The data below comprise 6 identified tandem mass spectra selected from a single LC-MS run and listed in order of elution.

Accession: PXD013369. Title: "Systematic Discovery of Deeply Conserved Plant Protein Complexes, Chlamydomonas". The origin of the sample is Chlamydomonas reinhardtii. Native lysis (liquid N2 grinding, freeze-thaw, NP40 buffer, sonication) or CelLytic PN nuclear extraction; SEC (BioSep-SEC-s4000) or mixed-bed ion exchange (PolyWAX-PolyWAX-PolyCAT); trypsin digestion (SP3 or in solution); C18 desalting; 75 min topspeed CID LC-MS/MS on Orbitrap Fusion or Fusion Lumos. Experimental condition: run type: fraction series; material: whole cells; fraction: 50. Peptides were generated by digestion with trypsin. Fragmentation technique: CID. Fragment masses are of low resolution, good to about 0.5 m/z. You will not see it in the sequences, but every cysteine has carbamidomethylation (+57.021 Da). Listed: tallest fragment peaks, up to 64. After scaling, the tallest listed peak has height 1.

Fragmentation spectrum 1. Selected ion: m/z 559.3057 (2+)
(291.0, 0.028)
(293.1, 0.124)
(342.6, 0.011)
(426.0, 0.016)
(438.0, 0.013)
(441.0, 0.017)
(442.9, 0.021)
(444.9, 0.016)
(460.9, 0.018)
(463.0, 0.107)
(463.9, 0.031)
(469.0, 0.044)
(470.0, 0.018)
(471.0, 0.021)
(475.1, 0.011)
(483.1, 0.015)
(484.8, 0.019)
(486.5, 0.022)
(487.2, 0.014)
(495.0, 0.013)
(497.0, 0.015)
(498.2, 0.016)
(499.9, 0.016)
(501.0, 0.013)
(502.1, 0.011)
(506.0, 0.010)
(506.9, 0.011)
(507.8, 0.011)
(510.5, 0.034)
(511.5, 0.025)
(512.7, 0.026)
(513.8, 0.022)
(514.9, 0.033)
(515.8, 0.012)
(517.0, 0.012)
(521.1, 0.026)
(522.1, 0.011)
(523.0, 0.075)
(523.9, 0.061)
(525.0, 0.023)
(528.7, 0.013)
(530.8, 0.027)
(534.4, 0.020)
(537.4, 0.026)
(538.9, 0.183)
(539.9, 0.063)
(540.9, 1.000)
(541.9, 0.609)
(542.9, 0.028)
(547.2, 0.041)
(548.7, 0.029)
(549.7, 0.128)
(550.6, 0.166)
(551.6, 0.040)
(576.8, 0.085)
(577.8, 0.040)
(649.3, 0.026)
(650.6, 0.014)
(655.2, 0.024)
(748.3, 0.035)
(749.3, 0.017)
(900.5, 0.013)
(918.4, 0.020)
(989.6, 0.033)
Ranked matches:
1) KAAVVADNMAK, highly likely, 90%
Modifications: none | Theoretical neutral mass: 1116.5961 Da | Explained intensity: 9%
Labelled peaks:
(291.0, 0.028) = none
(293.1, 0.124) = none
(342.6, 0.011) = none
(426.0, 0.016) = none
(438.0, 0.013) = none
(441.0, 0.017) = none
(442.9, 0.021) = none
(444.9, 0.016) = none
(460.9, 0.018) = none
(463.0, 0.107) = y4
(463.9, 0.031) = y4 13C
(469.0, 0.044) = b5
(470.0, 0.018) = b5 13C
(471.0, 0.021) = none
(475.1, 0.011) = none
(483.1, 0.015) = none
(484.8, 0.019) = none
(486.5, 0.022) = none
(487.2, 0.014) = none
(495.0, 0.013) = none
(497.0, 0.015) = none
(498.2, 0.016) = none
(499.9, 0.016) = none
(501.0, 0.013) = none
(502.1, 0.011) = none
(506.0, 0.010) = none
(506.9, 0.011) = none
(507.8, 0.011) = none
(510.5, 0.034) = none
(511.5, 0.025) = none
(512.7, 0.026) = none
(513.8, 0.022) = none
(514.9, 0.033) = none
(515.8, 0.012) = none
(517.0, 0.012) = none
(521.1, 0.026) = none
(522.1, 0.011) = none
(523.0, 0.075) = none
(523.9, 0.061) = none
(525.0, 0.023) = none
(528.7, 0.013) = none
(530.8, 0.027) = none
(534.4, 0.020) = none
(537.4, 0.026) = none
(538.9, 0.183) = none
(539.9, 0.063) = none
(540.9, 1.000) = none
(541.9, 0.609) = none
(542.9, 0.028) = none
(547.2, 0.041) = none
(548.7, 0.029) = none
(549.7, 0.128) = none
(550.6, 0.166) = none
(551.6, 0.040) = none
(576.8, 0.085) = none
(577.8, 0.040) = none
(649.3, 0.026) = y6
(650.6, 0.014) = none
(655.2, 0.024) = b7
(748.3, 0.035) = y7
(749.3, 0.017) = y7 13C
(900.5, 0.013) = none
(918.4, 0.020) = y9
(989.6, 0.033) = none

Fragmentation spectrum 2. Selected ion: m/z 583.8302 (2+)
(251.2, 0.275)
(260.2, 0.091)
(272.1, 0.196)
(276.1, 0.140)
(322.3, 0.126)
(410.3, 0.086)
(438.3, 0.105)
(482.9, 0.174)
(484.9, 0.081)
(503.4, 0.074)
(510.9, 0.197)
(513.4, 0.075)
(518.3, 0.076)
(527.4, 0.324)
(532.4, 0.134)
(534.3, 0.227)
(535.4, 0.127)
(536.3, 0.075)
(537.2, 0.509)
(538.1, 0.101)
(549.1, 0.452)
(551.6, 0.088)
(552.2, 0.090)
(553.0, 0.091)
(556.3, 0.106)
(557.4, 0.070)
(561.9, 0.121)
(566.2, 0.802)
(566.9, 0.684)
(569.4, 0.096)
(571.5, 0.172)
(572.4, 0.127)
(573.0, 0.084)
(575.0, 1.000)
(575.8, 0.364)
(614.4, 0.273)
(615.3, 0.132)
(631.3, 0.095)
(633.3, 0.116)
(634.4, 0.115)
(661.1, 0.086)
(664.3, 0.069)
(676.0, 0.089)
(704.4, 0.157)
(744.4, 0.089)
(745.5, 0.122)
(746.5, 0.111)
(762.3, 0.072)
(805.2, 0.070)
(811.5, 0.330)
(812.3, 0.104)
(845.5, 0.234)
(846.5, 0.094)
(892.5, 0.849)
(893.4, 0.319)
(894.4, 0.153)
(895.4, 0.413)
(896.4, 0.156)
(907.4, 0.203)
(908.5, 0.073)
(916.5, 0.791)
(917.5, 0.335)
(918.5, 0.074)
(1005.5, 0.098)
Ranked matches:
1) LHATLQQDLK, almost certain, 99%
Modifications: none | Theoretical neutral mass: 1165.6455 Da | Explained intensity: 30%
Labelled peaks:
(251.2, 0.275) = b2
(260.2, 0.091) = y2
(272.1, 0.196) = none
(276.1, 0.140) = none
(322.3, 0.126) = b3
(410.3, 0.086) = none
(438.3, 0.105) = none
(482.9, 0.174) = none
(484.9, 0.081) = none
(503.4, 0.074) = y4
(510.9, 0.197) = none
(513.4, 0.075) = none
(518.3, 0.076) = b5-H2O
(527.4, 0.324) = y9^2+
(532.4, 0.134) = none
(534.3, 0.227) = none
(535.4, 0.127) = none
(536.3, 0.075) = none
(537.2, 0.509) = none
(538.1, 0.101) = none
(549.1, 0.452) = none
(551.6, 0.088) = none
(552.2, 0.090) = none
(553.0, 0.091) = none
(556.3, 0.106) = none
(557.4, 0.070) = none
(561.9, 0.121) = none
(566.2, 0.802) = none
(566.9, 0.684) = none
(569.4, 0.096) = none
(571.5, 0.172) = none
(572.4, 0.127) = none
(573.0, 0.084) = none
(575.0, 1.000) = p-H2O^2+
(575.8, 0.364) = none
(614.4, 0.273) = none
(615.3, 0.132) = none
(631.3, 0.095) = y5
(633.3, 0.116) = none
(634.4, 0.115) = none
(661.1, 0.086) = none
(664.3, 0.069) = b6
(676.0, 0.089) = none
(704.4, 0.157) = none
(744.4, 0.089) = y6
(745.5, 0.122) = none
(746.5, 0.111) = none
(762.3, 0.072) = none
(805.2, 0.070) = none
(811.5, 0.330) = none
(812.3, 0.104) = none
(845.5, 0.234) = y7
(846.5, 0.094) = y7 13C
(892.5, 0.849) = none
(893.4, 0.319) = none
(894.4, 0.153) = none
(895.4, 0.413) = none
(896.4, 0.156) = none
(907.4, 0.203) = b8
(908.5, 0.073) = b8 13C
(916.5, 0.791) = y8
(917.5, 0.335) = y8 13C
(918.5, 0.074) = none
(1005.5, 0.098) = none

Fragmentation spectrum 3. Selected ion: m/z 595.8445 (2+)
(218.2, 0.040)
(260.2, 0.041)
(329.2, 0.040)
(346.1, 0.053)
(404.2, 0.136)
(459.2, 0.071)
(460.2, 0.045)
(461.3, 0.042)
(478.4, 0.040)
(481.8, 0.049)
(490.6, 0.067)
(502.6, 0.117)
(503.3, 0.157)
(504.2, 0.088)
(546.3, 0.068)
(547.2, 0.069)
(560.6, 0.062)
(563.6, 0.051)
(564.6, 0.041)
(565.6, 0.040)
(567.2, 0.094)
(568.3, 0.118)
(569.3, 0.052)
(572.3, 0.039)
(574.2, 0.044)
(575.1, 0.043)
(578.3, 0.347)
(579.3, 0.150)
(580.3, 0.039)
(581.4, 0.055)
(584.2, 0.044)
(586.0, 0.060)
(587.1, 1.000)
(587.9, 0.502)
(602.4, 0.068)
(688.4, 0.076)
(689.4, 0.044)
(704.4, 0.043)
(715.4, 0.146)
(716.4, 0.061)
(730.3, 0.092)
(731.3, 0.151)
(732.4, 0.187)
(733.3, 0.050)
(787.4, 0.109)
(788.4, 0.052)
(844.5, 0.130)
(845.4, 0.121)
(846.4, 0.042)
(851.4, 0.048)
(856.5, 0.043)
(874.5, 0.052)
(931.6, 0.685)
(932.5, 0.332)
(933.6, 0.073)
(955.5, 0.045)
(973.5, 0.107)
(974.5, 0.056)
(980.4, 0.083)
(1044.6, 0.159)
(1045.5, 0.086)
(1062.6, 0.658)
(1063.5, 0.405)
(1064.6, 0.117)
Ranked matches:
1) KMSELVVSVAK, almost certain, 99%
Modifications: none | Theoretical neutral mass: 1189.6740 Da | Explained intensity: 58%
Labelled peaks:
(218.2, 0.040) = y2
(260.2, 0.041) = b2
(329.2, 0.040) = b3-H2O
(346.1, 0.053) = none
(404.2, 0.136) = y4
(459.2, 0.071) = b4-NH3
(460.2, 0.045) = none
(461.3, 0.042) = none
(478.4, 0.040) = none
(481.8, 0.049) = none
(490.6, 0.067) = none
(502.6, 0.117) = none
(503.3, 0.157) = y5
(504.2, 0.088) = none
(546.3, 0.068) = none
(547.2, 0.069) = none
(560.6, 0.062) = none
(563.6, 0.051) = none
(564.6, 0.041) = none
(565.6, 0.040) = none
(567.2, 0.094) = none
(568.3, 0.118) = none
(569.3, 0.052) = none
(572.3, 0.039) = b5-NH3
(574.2, 0.044) = none
(575.1, 0.043) = none
(578.3, 0.347) = none
(579.3, 0.150) = none
(580.3, 0.039) = none
(581.4, 0.055) = none
(584.2, 0.044) = none
(586.0, 0.060) = none
(587.1, 1.000) = p-H2O^2+
(587.9, 0.502) = none
(602.4, 0.068) = y6
(688.4, 0.076) = b6
(689.4, 0.044) = b6 13C
(704.4, 0.043) = none
(715.4, 0.146) = y7
(716.4, 0.061) = y7 13C
(730.3, 0.092) = none
(731.3, 0.151) = none
(732.4, 0.187) = none
(733.3, 0.050) = none
(787.4, 0.109) = b7
(788.4, 0.052) = b7 13C
(844.5, 0.130) = y8
(845.4, 0.121) = none
(846.4, 0.042) = none
(851.4, 0.048) = none
(856.5, 0.043) = b8-H2O
(874.5, 0.052) = b8
(931.6, 0.685) = y9
(932.5, 0.332) = y9 13C
(933.6, 0.073) = none
(955.5, 0.045) = b9-H2O
(973.5, 0.107) = b9
(974.5, 0.056) = b9 13C
(980.4, 0.083) = none
(1044.6, 0.159) = b10
(1045.5, 0.086) = none
(1062.6, 0.658) = y10
(1063.5, 0.405) = y10 13C
(1064.6, 0.117) = none

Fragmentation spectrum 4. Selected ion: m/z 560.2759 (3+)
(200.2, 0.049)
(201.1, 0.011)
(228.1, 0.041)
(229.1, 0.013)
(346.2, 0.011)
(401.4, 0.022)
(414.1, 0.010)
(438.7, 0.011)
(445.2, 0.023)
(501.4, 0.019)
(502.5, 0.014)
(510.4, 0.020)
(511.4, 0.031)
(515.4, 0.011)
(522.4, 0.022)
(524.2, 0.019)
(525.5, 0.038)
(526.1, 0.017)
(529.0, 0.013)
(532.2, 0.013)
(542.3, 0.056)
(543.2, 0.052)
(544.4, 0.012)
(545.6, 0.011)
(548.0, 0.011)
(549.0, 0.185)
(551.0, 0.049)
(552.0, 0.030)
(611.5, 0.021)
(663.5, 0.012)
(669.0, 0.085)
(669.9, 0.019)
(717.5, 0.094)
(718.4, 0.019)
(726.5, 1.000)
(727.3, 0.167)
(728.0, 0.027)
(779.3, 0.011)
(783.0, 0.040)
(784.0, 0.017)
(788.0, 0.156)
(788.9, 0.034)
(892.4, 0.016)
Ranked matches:
1) NLDDTVSQLESDSKK, highly likely, 90%
Modifications: none | Theoretical neutral mass: 1677.8057 Da | Explained intensity: 57%
Labelled peaks:
(200.2, 0.049) = a2
(201.1, 0.011) = none
(228.1, 0.041) = b2
(229.1, 0.013) = none
(346.2, 0.011) = none
(401.4, 0.022) = none
(414.1, 0.010) = none
(438.7, 0.011) = none
(445.2, 0.023) = none
(501.4, 0.019) = none
(502.5, 0.014) = none
(510.4, 0.020) = none
(511.4, 0.031) = y9^2+
(515.4, 0.011) = none
(522.4, 0.022) = y14^3+
(524.2, 0.019) = none
(525.5, 0.038) = none
(526.1, 0.017) = none
(529.0, 0.013) = none
(532.2, 0.013) = none
(542.3, 0.056) = b5-NH3
(543.2, 0.052) = none
(544.4, 0.012) = none
(545.6, 0.011) = none
(548.0, 0.011) = none
(549.0, 0.185) = none
(551.0, 0.049) = none
(552.0, 0.030) = none
(611.5, 0.021) = y11^2+
(663.5, 0.012) = none
(669.0, 0.085) = y12^2+
(669.9, 0.019) = none
(717.5, 0.094) = y13-H2O^2+
(718.4, 0.019) = none
(726.5, 1.000) = y13^2+
(727.3, 0.167) = none
(728.0, 0.027) = none
(779.3, 0.011) = none
(783.0, 0.040) = y14^2+
(784.0, 0.017) = none
(788.0, 0.156) = none
(788.9, 0.034) = none
(892.4, 0.016) = none

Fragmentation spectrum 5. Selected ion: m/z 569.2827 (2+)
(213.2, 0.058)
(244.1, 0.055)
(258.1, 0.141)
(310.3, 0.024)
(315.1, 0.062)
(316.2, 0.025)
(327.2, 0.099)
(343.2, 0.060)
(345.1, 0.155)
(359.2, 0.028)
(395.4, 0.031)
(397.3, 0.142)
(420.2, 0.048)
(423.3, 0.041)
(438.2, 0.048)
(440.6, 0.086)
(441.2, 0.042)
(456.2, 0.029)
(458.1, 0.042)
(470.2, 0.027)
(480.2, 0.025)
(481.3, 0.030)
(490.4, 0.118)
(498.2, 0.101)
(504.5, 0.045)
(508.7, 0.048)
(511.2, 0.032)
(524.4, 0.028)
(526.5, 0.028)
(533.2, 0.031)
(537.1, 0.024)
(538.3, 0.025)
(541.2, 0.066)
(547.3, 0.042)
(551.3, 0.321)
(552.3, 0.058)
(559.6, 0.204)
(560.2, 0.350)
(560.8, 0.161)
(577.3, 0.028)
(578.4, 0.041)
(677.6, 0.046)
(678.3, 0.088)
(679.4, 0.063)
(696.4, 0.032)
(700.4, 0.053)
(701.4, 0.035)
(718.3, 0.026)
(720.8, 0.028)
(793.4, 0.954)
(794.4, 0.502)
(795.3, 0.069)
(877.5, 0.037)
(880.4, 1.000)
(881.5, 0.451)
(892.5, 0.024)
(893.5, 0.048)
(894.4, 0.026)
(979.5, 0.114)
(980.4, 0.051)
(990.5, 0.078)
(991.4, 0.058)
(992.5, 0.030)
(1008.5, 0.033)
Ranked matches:
1) TGVSPEFSWK, almost certain, 99%
Modifications: none | Theoretical neutral mass: 1136.5502 Da | Explained intensity: 65%
Labelled peaks:
(213.2, 0.058) = none
(244.1, 0.055) = none
(258.1, 0.141) = b3
(310.3, 0.024) = none
(315.1, 0.062) = y2-H2O
(316.2, 0.025) = none
(327.2, 0.099) = b4-H2O
(343.2, 0.060) = none
(345.1, 0.155) = b4
(359.2, 0.028) = none
(395.4, 0.031) = none
(397.3, 0.142) = y6^2+
(420.2, 0.048) = y3
(423.3, 0.041) = none
(438.2, 0.048) = none
(440.6, 0.086) = y7^2+
(441.2, 0.042) = none
(456.2, 0.029) = none
(458.1, 0.042) = none
(470.2, 0.027) = none
(480.2, 0.025) = none
(481.3, 0.030) = none
(490.4, 0.118) = y8^2+
(498.2, 0.101) = none
(504.5, 0.045) = none
(508.7, 0.048) = none
(511.2, 0.032) = none
(524.4, 0.028) = none
(526.5, 0.028) = none
(533.2, 0.031) = none
(537.1, 0.024) = none
(538.3, 0.025) = none
(541.2, 0.066) = none
(547.3, 0.042) = none
(551.3, 0.321) = none
(552.3, 0.058) = none
(559.6, 0.204) = none
(560.2, 0.350) = p-H2O^2+
(560.8, 0.161) = none
(577.3, 0.028) = none
(578.4, 0.041) = none
(677.6, 0.046) = none
(678.3, 0.088) = y5-H2O
(679.4, 0.063) = none
(696.4, 0.032) = y5
(700.4, 0.053) = b7-H2O
(701.4, 0.035) = none
(718.3, 0.026) = b7
(720.8, 0.028) = none
(793.4, 0.954) = y6
(794.4, 0.502) = y6 13C
(795.3, 0.069) = none
(877.5, 0.037) = none
(880.4, 1.000) = y7
(881.5, 0.451) = y7 13C
(892.5, 0.024) = none
(893.5, 0.048) = none
(894.4, 0.026) = none
(979.5, 0.114) = y8
(980.4, 0.051) = y8 13C
(990.5, 0.078) = none
(991.4, 0.058) = none
(992.5, 0.030) = none
(1008.5, 0.033) = none

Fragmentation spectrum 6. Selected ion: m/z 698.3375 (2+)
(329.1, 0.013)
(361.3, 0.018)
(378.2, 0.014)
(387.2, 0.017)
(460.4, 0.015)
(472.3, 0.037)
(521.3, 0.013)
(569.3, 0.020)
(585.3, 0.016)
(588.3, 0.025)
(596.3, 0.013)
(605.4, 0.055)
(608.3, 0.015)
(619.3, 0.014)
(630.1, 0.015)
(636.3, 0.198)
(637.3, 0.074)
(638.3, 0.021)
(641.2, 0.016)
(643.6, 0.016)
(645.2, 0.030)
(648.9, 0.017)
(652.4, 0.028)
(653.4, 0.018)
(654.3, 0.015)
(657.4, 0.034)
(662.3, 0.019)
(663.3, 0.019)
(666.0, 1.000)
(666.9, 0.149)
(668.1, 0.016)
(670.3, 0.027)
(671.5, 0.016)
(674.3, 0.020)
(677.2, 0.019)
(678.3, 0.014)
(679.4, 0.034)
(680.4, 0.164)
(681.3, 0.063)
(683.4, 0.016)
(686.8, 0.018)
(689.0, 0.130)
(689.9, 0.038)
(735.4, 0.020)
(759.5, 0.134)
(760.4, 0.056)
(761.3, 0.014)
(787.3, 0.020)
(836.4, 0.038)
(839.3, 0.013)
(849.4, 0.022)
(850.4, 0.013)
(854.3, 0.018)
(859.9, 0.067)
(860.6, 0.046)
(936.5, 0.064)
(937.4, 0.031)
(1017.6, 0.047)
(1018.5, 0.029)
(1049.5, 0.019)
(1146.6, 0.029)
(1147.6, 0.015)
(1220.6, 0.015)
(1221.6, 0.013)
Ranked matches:
1) VSCLSNFNLEGR, highly likely, 90%
Modifications: only the fixed ones | Theoretical neutral mass: 1394.6612 Da | Explained intensity: 14%
Labelled peaks:
(329.1, 0.013) = none
(361.3, 0.018) = none
(378.2, 0.014) = none
(387.2, 0.017) = none
(460.4, 0.015) = none
(472.3, 0.037) = none
(521.3, 0.013) = none
(569.3, 0.020) = none
(585.3, 0.016) = none
(588.3, 0.025) = y5
(596.3, 0.013) = none
(605.4, 0.055) = y10^2+
(608.3, 0.015) = none
(619.3, 0.014) = none
(630.1, 0.015) = none
(636.3, 0.198) = none
(637.3, 0.074) = none
(638.3, 0.021) = none
(641.2, 0.016) = none
(643.6, 0.016) = none
(645.2, 0.030) = none
(648.9, 0.017) = none
(652.4, 0.028) = none
(653.4, 0.018) = none
(654.3, 0.015) = none
(657.4, 0.034) = none
(662.3, 0.019) = none
(663.3, 0.019) = none
(666.0, 1.000) = none
(666.9, 0.149) = none
(668.1, 0.016) = none
(670.3, 0.027) = none
(671.5, 0.016) = none
(674.3, 0.020) = none
(677.2, 0.019) = none
(678.3, 0.014) = none
(679.4, 0.034) = none
(680.4, 0.164) = none
(681.3, 0.063) = none
(683.4, 0.016) = none
(686.8, 0.018) = none
(689.0, 0.130) = p-H2O^2+
(689.9, 0.038) = none
(735.4, 0.020) = y6
(759.5, 0.134) = none
(760.4, 0.056) = none
(761.3, 0.014) = none
(787.3, 0.020) = none
(836.4, 0.038) = none
(839.3, 0.013) = none
(849.4, 0.022) = y7
(850.4, 0.013) = y7 13C
(854.3, 0.018) = none
(859.9, 0.067) = none
(860.6, 0.046) = none
(936.5, 0.064) = y8
(937.4, 0.031) = y8 13C
(1017.6, 0.047) = b9-H2O
(1018.5, 0.029) = none
(1049.5, 0.019) = none
(1146.6, 0.029) = b10-H2O
(1147.6, 0.015) = b10-H2O 13C
(1220.6, 0.015) = none
(1221.6, 0.013) = none